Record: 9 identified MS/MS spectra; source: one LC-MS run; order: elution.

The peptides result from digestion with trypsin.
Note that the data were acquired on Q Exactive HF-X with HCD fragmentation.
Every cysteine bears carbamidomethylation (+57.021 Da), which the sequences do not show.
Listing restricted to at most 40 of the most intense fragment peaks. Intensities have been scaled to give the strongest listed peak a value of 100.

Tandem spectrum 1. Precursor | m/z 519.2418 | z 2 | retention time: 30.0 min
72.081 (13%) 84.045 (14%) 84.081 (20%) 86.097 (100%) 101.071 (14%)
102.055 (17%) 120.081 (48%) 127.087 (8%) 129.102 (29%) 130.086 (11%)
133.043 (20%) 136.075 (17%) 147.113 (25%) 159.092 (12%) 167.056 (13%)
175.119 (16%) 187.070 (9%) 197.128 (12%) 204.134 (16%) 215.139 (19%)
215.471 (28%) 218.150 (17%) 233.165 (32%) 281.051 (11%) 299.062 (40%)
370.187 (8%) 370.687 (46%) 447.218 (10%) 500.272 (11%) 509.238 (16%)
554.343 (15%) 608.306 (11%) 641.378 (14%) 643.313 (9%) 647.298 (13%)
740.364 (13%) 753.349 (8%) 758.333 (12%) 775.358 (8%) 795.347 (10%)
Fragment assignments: 72.081 = Imm-V, 84.045 = Imm-E-H2O, 84.081 = Imm-K-NH3, 86.097 = Imm-L/I, 102.055 = a1, 129.102 = y1-H2O, 130.086 = y1-NH3, 133.043 = Imm-C(cam), 147.113 = y1, 204.134 = y2, 215.139 = a2, 795.347 = y7
Best candidate: ELCCATVGK (prob. 90%)
Molecular formula: C41H72N12O15S2

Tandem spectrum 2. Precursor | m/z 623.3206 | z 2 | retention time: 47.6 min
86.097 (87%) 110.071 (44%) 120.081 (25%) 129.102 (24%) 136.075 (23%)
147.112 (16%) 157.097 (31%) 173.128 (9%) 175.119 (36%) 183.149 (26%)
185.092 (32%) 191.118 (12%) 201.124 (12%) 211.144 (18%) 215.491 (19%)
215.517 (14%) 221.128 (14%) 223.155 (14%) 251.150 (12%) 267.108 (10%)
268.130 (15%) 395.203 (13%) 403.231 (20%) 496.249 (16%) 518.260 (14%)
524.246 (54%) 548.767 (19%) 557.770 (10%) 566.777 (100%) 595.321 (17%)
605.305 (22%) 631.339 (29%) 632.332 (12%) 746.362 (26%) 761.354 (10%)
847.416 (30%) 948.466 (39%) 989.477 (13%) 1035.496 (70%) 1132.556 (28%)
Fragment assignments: 86.097 = Imm-L/I, 157.097 = int. PS-CO, 175.119 = y1, 183.149 = a2, 185.092 = int. PS, 211.144 = b2, 403.231 = y3, 518.260 = y4, 557.770 = y10-H2O++, 566.777 = y10++, 631.339 = y5, 746.362 = y6, 847.416 = y7, 948.466 = y8, 1035.496 = y9, 1132.556 = y10
Best candidate: IPSTTDIDVER (prob. 99%)
Molecular formula: C52H88N14O21

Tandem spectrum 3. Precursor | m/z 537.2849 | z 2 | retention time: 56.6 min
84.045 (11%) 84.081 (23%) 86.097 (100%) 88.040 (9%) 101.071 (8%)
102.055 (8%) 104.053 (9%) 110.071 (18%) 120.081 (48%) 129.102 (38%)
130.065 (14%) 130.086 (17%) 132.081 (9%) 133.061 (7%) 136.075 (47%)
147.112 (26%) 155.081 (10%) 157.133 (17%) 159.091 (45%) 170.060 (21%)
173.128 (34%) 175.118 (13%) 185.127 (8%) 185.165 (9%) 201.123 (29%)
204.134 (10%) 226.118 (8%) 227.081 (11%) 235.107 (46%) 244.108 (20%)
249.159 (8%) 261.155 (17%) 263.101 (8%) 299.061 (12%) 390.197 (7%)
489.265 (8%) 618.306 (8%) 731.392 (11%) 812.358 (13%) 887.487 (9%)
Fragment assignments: 84.045 = Imm-E-H2O, 84.081 = Imm-K-NH3, 86.097 = Imm-L/I, 102.055 = Imm-E, 129.102 = y1-H2O, 130.086 = y1-NH3, 147.112 = y1, 159.091 = Imm-W, 244.108 = b2, 261.155 = y2, 390.197 = y3, 489.265 = y4, 618.306 = y5, 731.392 = y6, 887.487 = y8
Best candidate: WGVIEVENK (prob. 99%)
Molecular formula: C49H76N12O15

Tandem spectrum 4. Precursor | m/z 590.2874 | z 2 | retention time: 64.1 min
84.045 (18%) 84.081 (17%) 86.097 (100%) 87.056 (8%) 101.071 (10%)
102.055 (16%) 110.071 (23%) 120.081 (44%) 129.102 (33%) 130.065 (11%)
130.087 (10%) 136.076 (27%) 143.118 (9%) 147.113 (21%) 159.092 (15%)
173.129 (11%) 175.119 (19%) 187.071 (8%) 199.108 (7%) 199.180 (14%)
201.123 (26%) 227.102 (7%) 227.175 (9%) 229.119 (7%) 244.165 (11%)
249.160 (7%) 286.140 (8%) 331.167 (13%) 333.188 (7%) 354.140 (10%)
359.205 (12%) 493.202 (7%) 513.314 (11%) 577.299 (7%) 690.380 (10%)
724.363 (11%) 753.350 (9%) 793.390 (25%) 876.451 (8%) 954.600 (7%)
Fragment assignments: 84.045 = Imm-E-H2O, 86.097 = Imm-L/I, 102.055 = Imm-E, 159.092 = Imm-W, 175.119 = y1, 690.380 = y6, 876.451 = y7
Best candidate: SSEWSLLSDR (prob. 90%)
Molecular formula: C50H78N14O19

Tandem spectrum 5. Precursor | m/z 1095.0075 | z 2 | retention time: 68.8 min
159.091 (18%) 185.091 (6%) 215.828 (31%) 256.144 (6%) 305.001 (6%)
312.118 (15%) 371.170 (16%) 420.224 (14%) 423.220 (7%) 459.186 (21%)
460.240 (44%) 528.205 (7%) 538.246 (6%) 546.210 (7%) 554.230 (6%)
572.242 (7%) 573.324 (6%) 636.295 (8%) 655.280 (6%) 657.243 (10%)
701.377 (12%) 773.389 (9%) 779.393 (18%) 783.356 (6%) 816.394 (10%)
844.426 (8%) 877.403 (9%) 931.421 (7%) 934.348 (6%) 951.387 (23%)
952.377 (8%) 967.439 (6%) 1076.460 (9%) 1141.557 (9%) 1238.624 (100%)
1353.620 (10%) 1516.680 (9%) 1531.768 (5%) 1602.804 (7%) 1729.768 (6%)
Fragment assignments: 159.091 = Imm-W, 185.091 = b2, 371.170 = b3, 423.220 = int. DPPL, 460.240 = y4, 554.230 = b5-H2O, 572.242 = b5, 655.280 = b6-H2O, 931.421 = y9, 934.348 = b8-NH3, 951.387 = b8, 1141.557 = y11, 1238.624 = y12, 1729.768 = b16
Best candidate: SPWSNTYDPPLEDGAVPSEK (prob. 90%)
Molecular formula: C97H141N23O35

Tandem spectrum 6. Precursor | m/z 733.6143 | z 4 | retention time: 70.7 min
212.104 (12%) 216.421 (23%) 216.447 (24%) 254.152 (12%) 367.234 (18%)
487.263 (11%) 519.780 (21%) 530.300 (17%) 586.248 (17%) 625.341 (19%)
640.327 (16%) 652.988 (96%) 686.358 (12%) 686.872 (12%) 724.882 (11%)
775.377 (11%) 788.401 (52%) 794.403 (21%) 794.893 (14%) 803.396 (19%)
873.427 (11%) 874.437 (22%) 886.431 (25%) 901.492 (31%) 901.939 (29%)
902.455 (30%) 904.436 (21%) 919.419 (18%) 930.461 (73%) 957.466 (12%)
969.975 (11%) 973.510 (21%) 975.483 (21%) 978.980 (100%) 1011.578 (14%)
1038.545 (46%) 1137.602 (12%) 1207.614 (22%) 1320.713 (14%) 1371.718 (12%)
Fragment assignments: 212.104 = int. PGG, 254.152 = int. PGV, 367.234 = int. PGVI, 519.780 = y8++, 530.300 = b5, 625.341 = y5, 652.988 = y18+++, 686.358 = y11++, 788.401 = y6, 794.403 = y13++, 803.396 = b8, 873.427 = y15++, 886.431 = b9-H2O, 901.492 = y7, 901.939 = y16++, 904.436 = b9, 930.461 = y17++, 957.466 = b10-H2O, 969.975 = y18-H2O++, 975.483 = b10, 978.980 = y18++, 1038.545 = y8, 1137.602 = y9, 1371.718 = y11
Best candidate: YPGVISADTAPGGGTTDYAVHIYHEALR (prob. 95%)
Molecular formula: C131H195N35O42

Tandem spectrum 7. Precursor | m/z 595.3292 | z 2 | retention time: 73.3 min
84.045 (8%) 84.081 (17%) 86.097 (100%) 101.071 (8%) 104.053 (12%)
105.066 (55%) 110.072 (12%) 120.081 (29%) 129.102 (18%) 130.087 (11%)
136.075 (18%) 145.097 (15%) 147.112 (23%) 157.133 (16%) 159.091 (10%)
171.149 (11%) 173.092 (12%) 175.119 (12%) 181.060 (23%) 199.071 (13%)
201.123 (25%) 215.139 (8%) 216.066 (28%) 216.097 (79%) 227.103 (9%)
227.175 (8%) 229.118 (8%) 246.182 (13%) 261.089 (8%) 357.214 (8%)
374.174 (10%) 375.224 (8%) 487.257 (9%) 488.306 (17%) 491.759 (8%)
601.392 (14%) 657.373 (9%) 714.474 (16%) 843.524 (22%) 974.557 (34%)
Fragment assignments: 84.045 = Imm-E-H2O, 84.081 = Imm-K-NH3, 86.097 = Imm-L/I, 101.071 = Imm-Q, 104.053 = Imm-M, 129.102 = y1-H2O, 130.087 = y1-NH3, 147.112 = y1, 199.071 = b2-NH3, 201.123 = int. EV-CO, 216.097 = b2, 227.175 = int. LL, 229.118 = int. EV, 246.182 = y2, 261.089 = int. ME, 357.214 = y3-H2O, 374.174 = int. MEL, 375.224 = y3, 487.257 = int. MELL, 488.306 = y4, 601.392 = y5, 714.474 = y6, 843.524 = y7, 974.557 = y8
Best candidate: SQMELLLEVK (prob. 99%)
Molecular formula: C52H92N12O17S

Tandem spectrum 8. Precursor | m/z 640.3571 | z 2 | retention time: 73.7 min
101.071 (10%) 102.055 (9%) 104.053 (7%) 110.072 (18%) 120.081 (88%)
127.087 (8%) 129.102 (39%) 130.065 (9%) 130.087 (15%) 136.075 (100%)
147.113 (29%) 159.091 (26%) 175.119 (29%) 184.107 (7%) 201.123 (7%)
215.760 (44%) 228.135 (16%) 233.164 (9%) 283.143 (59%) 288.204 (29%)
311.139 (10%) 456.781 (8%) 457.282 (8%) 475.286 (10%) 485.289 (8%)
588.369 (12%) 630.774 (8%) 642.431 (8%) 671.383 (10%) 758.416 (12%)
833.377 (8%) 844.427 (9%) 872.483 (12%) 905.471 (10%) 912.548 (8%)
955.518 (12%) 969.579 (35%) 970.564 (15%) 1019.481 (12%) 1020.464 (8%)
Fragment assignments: 101.071 = Imm-Q, 120.081 = Imm-F, 129.102 = y1-H2O, 130.087 = y1-NH3, 136.075 = Imm-Y, 147.113 = y1, 201.123 = int. TV, 228.135 = int. NL, 283.143 = a2, 311.139 = b2, 456.781 = y8++, 457.282 = y4-H2O, 475.286 = y4, 485.289 = y9++, 588.369 = y5, 912.548 = y8, 969.579 = y9
Best candidate: YFGPNLLQTVK (prob. 99%)
Molecular formula: C61H94N14O16

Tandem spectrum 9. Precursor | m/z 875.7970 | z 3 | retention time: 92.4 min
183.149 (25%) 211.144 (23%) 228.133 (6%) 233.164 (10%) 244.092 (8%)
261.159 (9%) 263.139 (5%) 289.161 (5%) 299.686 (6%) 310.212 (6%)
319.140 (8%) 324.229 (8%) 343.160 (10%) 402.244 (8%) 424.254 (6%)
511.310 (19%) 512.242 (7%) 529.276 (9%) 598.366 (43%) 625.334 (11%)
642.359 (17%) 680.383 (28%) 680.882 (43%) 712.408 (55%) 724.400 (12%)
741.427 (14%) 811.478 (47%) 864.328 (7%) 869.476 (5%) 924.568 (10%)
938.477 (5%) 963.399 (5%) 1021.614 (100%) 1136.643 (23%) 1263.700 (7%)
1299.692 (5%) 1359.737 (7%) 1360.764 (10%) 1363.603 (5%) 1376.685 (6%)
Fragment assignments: 183.149 = int. PL-CO, 211.144 = int. PL, 228.133 = int. VQ, 244.092 = int. QD, 289.161 = y2, 299.686 = y5++, 310.212 = int. PIV, 319.140 = b3, 324.229 = int. PLL, 343.160 = int. VQD, 402.244 = y3, 424.254 = int. PIVN, 511.310 = y9++, 529.276 = b5, 598.366 = y5, 625.334 = b6-NH3, 642.359 = b6, 712.408 = y6, 724.400 = b7-NH3, 741.427 = b7, 811.478 = y7, 924.568 = y8, 1021.614 = y9, 1136.643 = y10, 1299.692 = y11
Best candidate: FGNPLLVQDVENYDPIVNPVLNR (prob. 99%)
Molecular formula: C119H185N31O36